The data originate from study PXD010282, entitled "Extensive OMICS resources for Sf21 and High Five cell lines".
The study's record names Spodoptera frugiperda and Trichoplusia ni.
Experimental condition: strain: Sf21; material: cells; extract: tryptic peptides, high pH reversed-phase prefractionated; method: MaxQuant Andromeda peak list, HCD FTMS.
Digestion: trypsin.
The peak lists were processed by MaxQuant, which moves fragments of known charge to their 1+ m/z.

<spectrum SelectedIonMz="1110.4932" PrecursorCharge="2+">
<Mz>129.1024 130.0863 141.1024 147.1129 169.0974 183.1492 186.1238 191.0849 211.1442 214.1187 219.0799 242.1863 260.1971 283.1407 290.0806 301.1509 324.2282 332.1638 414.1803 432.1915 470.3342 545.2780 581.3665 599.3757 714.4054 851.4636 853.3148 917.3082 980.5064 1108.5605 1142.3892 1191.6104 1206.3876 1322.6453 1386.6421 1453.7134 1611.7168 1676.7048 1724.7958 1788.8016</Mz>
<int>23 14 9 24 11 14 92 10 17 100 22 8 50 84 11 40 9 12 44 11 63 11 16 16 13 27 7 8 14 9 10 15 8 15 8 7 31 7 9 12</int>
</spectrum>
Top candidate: NVSMLC(cam)EM(ox)MQEHDEPILK
Match confidence: 55%
Next best: NVSMLC(cam)EMM(ox)QEHDEPILK - 40%
The doubt is over which residue is modified.
What each peak is under the best match: 129.1024: y1-H2O | 130.0863: y1-NH3 | 147.1129: y1 | 183.1492: int PI-CO | 186.1238: a2 | 191.0849: int SM-CO | 211.1442: int PI | 214.1187: b2 | 219.0799: int SM | 242.1863: y2-H2O | 260.1971: y2 | 283.1407: b3-H2O | 290.0806: int C(cam)E | 301.1509: b3 | 324.2282: int PIL | 332.1638: int SML | 414.1803: b4-H2O | 432.1915: b4 | 470.3342: y4 | 545.2780: b5 | 581.3665: y5-H2O | 599.3757: y5 | 714.4054: y6 | 851.4636: y7 | 980.5064: y8 | 1108.5605: y9 | 1322.6453: y11-CH4SO | 1386.6421: y11 | 1611.7168: y13-CH4SO | 1724.7958: y14-CH4SO | 1788.8016: y14